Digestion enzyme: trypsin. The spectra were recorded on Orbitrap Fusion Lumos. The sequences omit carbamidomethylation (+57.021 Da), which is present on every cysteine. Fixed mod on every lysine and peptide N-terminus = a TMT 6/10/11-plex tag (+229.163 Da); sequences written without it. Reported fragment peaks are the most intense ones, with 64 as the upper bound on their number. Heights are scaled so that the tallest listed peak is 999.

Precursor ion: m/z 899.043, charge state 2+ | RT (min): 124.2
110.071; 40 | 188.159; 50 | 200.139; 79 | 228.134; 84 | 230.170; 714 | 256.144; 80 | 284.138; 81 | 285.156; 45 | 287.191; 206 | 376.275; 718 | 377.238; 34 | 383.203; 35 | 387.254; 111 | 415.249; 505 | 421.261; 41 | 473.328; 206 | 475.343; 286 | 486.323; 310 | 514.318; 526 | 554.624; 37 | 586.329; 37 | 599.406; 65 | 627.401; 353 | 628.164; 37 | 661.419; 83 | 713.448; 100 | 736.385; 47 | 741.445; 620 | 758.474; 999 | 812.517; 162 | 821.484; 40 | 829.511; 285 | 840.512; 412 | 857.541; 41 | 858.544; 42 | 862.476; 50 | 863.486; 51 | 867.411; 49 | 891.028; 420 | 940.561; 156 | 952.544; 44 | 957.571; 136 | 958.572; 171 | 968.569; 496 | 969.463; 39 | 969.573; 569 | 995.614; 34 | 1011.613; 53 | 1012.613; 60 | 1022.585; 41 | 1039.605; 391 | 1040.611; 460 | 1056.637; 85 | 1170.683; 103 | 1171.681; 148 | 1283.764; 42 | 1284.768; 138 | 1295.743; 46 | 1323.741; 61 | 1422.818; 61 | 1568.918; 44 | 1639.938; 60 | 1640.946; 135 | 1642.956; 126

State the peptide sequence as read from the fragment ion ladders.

A neutral mass of 1796.071 Da follows from the precursor at m/z 899.043 with charge 2+.

From the C-terminus, the y series, with water plus one proton (19.018) as its origin:
y1 376.275: +357.257 = K(+229.16)
y2 475.343: +99.068 = V
y3 661.419: +186.076 = W
y4 758.474: +97.055 = P
y5 829.511: +71.037 = A
y6 957.571: +128.060 = Q
y7 1056.637: +99.066 = V
y8 1170.683: +114.046 = N
y9 1283.764: +113.081 = L/I
Step from the final y ion to the whole peptide (MH+): 513.31 = a gap, perhaps Q + R, after taking off the terminal +229.16

b-ion ladder, read starting at the N-terminus, from a single proton (1.007):
b1 287.191: +286.184 = G with the terminal +229.16
b2 415.249: +128.058 = Q
b3 514.318: +99.069 = V
b4 627.401: +113.083 = L/I
b5 741.445: +114.044 = N
b6 840.512: +99.067 = V
b7 968.569: +128.057 = Q
b8 1039.605: +71.036 = A

Result: GQVLNVQAPWVK, 1796.071 Da (calculated). Caveat: nothing in these steps tells L from I.

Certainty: high, 99%
Marked peaks: 200.139 int(QV-CO), 228.134 int(QV), 230.170 whole tag, 256.144 int(PW-CO), 284.138 int(PW), 287.191 b1, 376.275 y1, 387.254 a2, 415.249 b2, 475.343 y2, 486.323 a3, 514.318 b3, 599.406 a4, 627.401 b4, 661.419 y3, 713.448 a5, 741.445 b5, 758.474 y4, 812.517 a6, 829.511 y5, 840.512 b6, 957.571 y6, 968.569 b7, 969.573 b7 13C, 1011.613 a8, 1012.613 a8 13C, 1022.585 b8-NH3, 1039.605 b8, 1040.611 b8 13C, 1056.637 y7, 1170.683 y8, 1171.681 y8 13C, 1283.764 y9